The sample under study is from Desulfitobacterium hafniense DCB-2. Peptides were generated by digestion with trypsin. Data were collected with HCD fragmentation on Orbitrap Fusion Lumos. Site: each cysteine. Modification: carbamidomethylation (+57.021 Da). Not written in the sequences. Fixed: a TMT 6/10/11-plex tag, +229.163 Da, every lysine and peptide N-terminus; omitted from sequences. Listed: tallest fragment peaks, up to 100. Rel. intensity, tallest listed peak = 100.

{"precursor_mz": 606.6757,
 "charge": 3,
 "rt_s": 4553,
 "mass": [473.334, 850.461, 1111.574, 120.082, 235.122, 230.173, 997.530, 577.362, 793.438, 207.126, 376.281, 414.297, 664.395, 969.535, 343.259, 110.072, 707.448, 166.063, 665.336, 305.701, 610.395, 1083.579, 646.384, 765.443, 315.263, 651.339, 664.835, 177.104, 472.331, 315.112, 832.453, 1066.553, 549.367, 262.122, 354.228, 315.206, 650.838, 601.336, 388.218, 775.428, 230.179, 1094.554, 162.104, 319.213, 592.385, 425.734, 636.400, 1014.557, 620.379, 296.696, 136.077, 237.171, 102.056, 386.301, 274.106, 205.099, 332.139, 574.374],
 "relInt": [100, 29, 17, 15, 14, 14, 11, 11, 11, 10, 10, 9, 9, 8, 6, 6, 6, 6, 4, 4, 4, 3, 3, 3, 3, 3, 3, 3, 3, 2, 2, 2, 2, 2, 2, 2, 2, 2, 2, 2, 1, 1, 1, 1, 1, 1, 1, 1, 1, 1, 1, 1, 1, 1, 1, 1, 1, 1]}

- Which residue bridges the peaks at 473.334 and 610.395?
  Delta = 137.061; match: histidine (H) (residue mass 137.059).

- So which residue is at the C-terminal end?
  K (lysine).

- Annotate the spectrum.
  376.281: y1+ | 473.334: y2+ | 237.171: y2++ | 610.395: y3+ | 305.701: y3++ | 707.448: y4+ | 354.228: y4++ | 343.259: b1+ | 414.297: b2+ | 577.362: b3+ | 664.395: b4+ | 793.438: b5+ | 850.461: b6+ | 997.530: b7+ | 1111.574: b8+ | 592.385: y3-H2O+ | 646.384: b4-H2O+ | 775.428: b5-H2O+ | 832.453: b6-H2O+ | 1094.554: b8-NH3+ | 664.835: b10-NH3++ | 315.263: a1+ | 386.301: a2+ | 549.367: a3+ | 636.400: a4+ | 765.443: a5+ | 969.535: a7+ | 1083.579: a8+ | 177.104: internal GF-CO | 205.099: internal GF | 207.126: internal PH-CO | 235.122: internal PH | 262.122: internal FN | 274.106: internal SEG | 102.056: immonium E | 110.072: immonium H | 120.082: immonium F | 136.077: immonium Y | 230.173: intact tag | 665.336: b10-NH3++ isotope

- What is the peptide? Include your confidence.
  - LAYSEGFNPHPK, probability 0.99

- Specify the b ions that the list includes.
  b1, b2, b3, b4, b5, b6, b7 and b8.

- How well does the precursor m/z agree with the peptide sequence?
  That is an error of +9.6 ppm, since the calculated m/z is 606.6699.

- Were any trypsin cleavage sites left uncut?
  It has none.

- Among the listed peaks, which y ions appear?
  y1, y2, y3 and y4.